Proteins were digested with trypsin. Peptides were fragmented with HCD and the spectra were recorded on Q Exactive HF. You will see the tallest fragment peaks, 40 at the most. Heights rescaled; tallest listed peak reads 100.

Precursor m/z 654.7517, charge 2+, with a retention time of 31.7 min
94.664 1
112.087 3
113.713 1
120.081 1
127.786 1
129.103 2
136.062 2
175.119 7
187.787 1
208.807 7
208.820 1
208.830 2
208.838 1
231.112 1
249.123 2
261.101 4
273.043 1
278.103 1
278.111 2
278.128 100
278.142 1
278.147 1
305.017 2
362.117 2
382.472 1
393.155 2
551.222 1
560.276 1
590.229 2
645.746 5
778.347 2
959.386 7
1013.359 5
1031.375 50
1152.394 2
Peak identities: no ion series assigned
Best hit: not identified